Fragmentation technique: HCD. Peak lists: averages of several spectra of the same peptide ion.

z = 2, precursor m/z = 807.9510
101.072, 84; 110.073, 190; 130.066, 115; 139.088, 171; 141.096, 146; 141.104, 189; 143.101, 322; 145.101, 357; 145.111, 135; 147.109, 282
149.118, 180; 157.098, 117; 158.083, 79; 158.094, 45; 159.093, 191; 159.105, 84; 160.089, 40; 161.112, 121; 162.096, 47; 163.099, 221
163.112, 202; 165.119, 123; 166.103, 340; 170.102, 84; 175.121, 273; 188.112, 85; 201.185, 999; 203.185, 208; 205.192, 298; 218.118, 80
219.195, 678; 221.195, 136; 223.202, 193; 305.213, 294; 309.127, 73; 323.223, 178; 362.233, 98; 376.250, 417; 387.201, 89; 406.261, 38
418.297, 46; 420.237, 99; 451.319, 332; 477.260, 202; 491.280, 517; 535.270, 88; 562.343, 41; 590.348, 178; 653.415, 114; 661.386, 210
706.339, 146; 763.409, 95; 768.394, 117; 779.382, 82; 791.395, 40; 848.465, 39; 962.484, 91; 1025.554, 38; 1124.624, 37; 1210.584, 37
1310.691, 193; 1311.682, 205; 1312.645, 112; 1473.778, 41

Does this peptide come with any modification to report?
Yes, the peptide is modified: an iTRAQ 8-plex tag on the N-terminus and an iTRAQ 8-plex tag on K9.

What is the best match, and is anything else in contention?
1. [+304.2054]-ADVAWDTTK[+304.2054]: 0.99

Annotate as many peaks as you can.
m/z 451.319: y_1
m/z 653.415: y_3
m/z 1025.554: y_6
m/z 1124.624: y_7
m/z 376.250: b_1
m/z 491.280: b_2
m/z 590.348: b_3
m/z 661.386: b_4
m/z 962.484: b_6
m/z 562.343: a_3
m/z 159.093: immonium W
m/z 305.213: cleaved tag

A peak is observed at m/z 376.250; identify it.
Assignment for m/z 376.250: b_1, i.e. the first residue (A), charge 1+.

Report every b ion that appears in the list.
b1, b2, b3, b4 and b6.